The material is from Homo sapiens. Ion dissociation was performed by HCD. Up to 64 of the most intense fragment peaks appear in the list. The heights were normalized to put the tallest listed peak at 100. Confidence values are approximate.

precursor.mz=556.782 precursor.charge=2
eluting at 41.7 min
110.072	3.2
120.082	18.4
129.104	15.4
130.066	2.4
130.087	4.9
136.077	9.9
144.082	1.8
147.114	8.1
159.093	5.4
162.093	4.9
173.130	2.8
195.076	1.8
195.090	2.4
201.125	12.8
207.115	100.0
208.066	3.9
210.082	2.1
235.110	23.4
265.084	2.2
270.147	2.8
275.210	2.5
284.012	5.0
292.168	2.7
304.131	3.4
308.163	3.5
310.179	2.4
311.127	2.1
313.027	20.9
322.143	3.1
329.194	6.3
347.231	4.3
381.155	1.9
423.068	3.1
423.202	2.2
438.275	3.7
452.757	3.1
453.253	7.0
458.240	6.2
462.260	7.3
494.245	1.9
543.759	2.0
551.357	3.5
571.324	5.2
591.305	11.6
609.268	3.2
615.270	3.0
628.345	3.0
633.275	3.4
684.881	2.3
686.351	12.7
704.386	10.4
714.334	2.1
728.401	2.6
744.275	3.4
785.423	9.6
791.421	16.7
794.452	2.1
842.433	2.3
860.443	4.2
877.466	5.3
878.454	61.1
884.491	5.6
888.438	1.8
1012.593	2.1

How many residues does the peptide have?
10 amino acid residues.

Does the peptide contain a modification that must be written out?
Yes, it is modified: deamidation on N7.

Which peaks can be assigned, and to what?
{"207.115": "a2", "878.454": "y8", "235.110": "b2", "120.082": "F immonium", "791.421": "y7", "129.104": "y1-H2O", "201.125": "int. SL", "591.305": "y5", "704.386": "y6", "147.114": "y1", "462.260": "y4", "130.087": "y1-NH3", "347.231": "y3", "860.443": "y8-H2O", "304.131": "b3-H2O", "322.143": "b3", "173.130": "int. SL-CO"}

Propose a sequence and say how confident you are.
SFSSLEN[Deamidated]TVK
Certainty: almost certain, 99%